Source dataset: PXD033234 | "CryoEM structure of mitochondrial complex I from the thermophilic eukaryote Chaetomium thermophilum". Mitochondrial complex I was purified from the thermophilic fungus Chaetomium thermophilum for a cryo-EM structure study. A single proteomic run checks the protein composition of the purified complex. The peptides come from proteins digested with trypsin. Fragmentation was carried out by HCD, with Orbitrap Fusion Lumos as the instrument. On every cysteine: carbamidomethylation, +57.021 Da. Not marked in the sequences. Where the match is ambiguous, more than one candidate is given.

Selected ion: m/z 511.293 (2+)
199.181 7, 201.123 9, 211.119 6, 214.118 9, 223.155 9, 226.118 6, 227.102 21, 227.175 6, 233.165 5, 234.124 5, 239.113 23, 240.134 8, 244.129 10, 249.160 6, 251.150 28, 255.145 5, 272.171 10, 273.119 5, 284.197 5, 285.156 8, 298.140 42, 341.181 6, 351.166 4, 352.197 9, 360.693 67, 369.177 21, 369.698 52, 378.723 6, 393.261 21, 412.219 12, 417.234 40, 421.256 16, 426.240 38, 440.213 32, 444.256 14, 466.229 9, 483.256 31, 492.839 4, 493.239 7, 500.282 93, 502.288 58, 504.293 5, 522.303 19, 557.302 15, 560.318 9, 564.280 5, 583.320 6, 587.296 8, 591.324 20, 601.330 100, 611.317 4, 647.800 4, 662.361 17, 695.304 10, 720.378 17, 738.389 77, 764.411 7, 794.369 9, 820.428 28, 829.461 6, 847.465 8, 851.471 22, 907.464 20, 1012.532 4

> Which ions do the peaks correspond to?
199.181	internal IL-28
211.119	internal HT-28
223.155	internal LH-28
227.175	internal IL
239.113	internal HT
251.150	internal LH
273.119	y2-17
284.197	b3
352.197	internal LHT
360.693	y6-18(2+)
369.698	y6(2+)
393.261	a4
417.234	y7-18(2+)
421.256	b4
426.240	y7(2+)
483.256	y4-17
500.282	y4
502.288	precursor-18(2+)
504.293	b5-18
522.303	b5
583.320	y5-18
601.330	y5
720.378	y6-18
738.389	y6
829.461	b8-18
847.465	b8
851.471	y7

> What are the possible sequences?
GILHTPIDR
Match probability: 99%
Competing matches: -
Probable second peptide in the scan: LSGTAFTAPR (2+, m/z 510.78): b2 201.123, y2 272.171, y4 444.256, y5 591.324, y6 662.361, y8 820.428, y9 907.464